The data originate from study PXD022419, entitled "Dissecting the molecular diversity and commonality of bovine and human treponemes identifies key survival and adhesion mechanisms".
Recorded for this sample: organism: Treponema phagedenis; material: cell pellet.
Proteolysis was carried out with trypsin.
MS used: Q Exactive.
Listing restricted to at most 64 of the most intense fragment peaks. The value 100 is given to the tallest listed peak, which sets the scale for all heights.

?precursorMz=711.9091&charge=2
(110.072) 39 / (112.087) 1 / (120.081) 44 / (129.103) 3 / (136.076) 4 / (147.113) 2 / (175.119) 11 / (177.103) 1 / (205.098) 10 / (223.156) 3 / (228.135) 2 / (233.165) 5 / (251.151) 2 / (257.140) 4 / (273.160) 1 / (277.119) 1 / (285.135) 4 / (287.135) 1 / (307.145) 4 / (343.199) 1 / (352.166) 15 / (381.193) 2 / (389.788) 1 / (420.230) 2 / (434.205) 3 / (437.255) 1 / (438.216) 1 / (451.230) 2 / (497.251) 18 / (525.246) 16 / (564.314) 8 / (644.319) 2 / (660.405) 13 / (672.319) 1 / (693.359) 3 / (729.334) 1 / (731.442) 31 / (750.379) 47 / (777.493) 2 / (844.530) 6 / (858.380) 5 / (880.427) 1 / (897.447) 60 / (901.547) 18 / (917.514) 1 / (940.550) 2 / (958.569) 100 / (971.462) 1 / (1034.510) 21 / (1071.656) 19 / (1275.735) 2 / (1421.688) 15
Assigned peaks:
112.087,imm. R-NH3
120.081,imm. F
175.119,y(1)+
177.103,a(2)+
205.098,b(2)+
228.135,internal IGG
343.199,internal IAGT
352.166,b(3)+
660.405,y(6)+
731.442,y(7)+
844.530,y(8)+
901.547,y(9)+
958.569,y(10)+
1071.656,y(11)+
1275.735,y(13)+
Potential peptides:
* FGFIGGIAGTIITR (confidence 99%)
Formula: C67H107N17O17; Precursor mass error: +0.4 ppm; Share of listed intensity explained: 49%; Stretches of unproven order: G9-T13